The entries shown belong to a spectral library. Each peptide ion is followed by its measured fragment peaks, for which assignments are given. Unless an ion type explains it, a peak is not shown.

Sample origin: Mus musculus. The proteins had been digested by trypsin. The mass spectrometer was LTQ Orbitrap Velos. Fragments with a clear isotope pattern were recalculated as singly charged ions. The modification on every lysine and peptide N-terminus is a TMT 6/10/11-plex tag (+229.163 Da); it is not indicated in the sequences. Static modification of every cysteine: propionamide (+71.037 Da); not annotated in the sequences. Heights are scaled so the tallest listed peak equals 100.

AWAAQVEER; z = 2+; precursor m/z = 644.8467
230.171 (100) [whole tag]
175.119 (86) [y1]
1288.688 (82) [precursor]
757.422 (59) [b5]
304.162 (56) [y2]
301.208 (47) [b1]
629.363 (47) [b4]
558.324 (47) [b3]
988.492 (44) [y8]
200.104 (38) [int(AQ)]
273.214 (31) [a1]
802.407 (25) [y7]
487.290 (23) [b2]
101.071 (23) [Imm-Q]
158.093 (20) [y1-NH3]
102.055 (19) [Imm-E]
729.425 (14) [a5]
112.087 (12) [Imm-R-NH3]
159.092 (12) [Imm-W]
731.375 (11) [y6]
985.533 (11) [b7]
856.489 (10) [b6]
459.296 (10) [a2]
287.135 (9) [y2-NH3]
How sure: 0.99

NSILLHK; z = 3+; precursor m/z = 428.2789
513.334 (100) [y2]
657.413 (63) [b4]
544.328 (51) [b3]
376.275 (50) [y1]
110.071 (35) [Imm-H]
1282.818 (28) [precursor]
770.497 (26) [b5]
626.417 (26) [y3]
431.244 (22) [b2]
230.170 (16) [whole tag]
516.336 (6) [a3]
739.497 (4) [y4]
344.212 (3) [b1]
How sure: 0.99

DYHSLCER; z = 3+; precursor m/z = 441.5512
110.072 (100) [Imm-H]
678.332 (96) [y5]
508.265 (69) [b2]
345.202 (57) [b1]
591.299 (39) [y4]
478.212 (38) [y3]
617.332 (37) [a3]
645.327 (23) [b3]
175.120 (21) [y1]
732.360 (15) [b4]
357.678 (13) [b4-H2O^2]
480.274 (12) [a2]
301.133 (7) [int(YH)]
489.732 (7) [y7^2]
461.190 (5) [y3-NH3]
230.172 (5) [whole tag]
136.077 (5) [Imm-Y]
How sure: 0.99

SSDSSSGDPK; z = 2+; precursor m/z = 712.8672
473.330 (100) [y2]
952.409 (61) [b8]
230.171 (32) [whole tag]
1424.730 (27) [precursor]
519.262 (19) [b3]
317.204 (11) [b1]
376.275 (7) [y1]
606.290 (4) [b4]
906.472 (3) [y7]
693.326 (3) [b5]
934.405 (3) [b8-H2O]
703.859 (3) [precursor-H2O^2]
289.206 (2) [a1]
780.351 (2) [b6]
837.383 (2) [b7]
404.238 (2) [b2]
1108.521 (1) [y9]
665.334 (1) [a5]
732.408 (1) [y5]
How sure: 0.99